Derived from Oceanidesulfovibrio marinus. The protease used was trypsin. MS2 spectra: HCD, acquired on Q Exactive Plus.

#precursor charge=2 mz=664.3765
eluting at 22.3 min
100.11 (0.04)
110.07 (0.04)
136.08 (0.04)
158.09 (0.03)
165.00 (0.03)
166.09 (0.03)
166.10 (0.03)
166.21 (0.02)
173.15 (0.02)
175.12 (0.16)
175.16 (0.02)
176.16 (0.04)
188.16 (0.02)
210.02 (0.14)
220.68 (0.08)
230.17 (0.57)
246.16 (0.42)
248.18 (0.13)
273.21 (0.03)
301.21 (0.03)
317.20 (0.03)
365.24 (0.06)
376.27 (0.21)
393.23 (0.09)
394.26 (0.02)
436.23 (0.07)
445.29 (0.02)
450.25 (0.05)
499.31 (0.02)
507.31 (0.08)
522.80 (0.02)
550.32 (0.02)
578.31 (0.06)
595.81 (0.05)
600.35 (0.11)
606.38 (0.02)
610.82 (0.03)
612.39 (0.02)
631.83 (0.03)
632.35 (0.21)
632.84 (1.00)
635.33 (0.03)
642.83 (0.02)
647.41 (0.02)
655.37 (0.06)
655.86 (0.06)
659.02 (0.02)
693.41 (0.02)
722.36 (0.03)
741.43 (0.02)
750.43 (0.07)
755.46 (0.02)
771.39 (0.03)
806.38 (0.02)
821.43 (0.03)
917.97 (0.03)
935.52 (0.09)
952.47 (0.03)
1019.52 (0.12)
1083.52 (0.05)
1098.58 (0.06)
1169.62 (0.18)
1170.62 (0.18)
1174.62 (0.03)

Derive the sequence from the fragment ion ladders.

The precursor's neutral mass is 1326.738 Da, given m/z 664.3765 and charge 2+.

Beginning at water plus a proton (19.018), read the y ions from the C-terminus:
y1 376.27: +357.25 = K(+229.16)
y2 507.31: +131.04 = M
y3 606.38: +99.07 = V
y4 693.41: +87.03 = S
y5 750.43: +57.02 = G
y7 935.52: +185.09 = a gap consistent with A + N, or G + Q
The whole peptide (MH+) lies 392.23 above the last y ion, matching Y with the terminal +229.16

b ions in order from the N-terminus, measured from a proton (1.007):
b1 393.23: +392.22 = Y with the terminal +229.16
b2 450.25: +57.02 = G
b3 578.31: +128.06 = Q
b4 635.33: +57.02 = G
b5 722.36: +87.03 = S
b6 821.43: +99.07 = V
b7 952.47: +131.04 = M
Remainder from the last b ion to MH+ minus water: 357.27 = K(+229.16)

Calculated mass 1326.737 Da; matched peptide (tmt)-YGQGSVMK(tmt).

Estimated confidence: secure
Fragment assignments:
136.08	immonium Y
230.17	whole tag
365.24	a1
376.27	y1
393.23	b1
450.25	b2
507.31	y2
550.32	a3
578.31	b3
606.38	y3
635.33	b4
655.37	prec-H2O^2+
655.86	prec-NH3^2+
693.41	y4
722.36	b5
750.43	y5
821.43	b6
935.52	y7
952.47	b7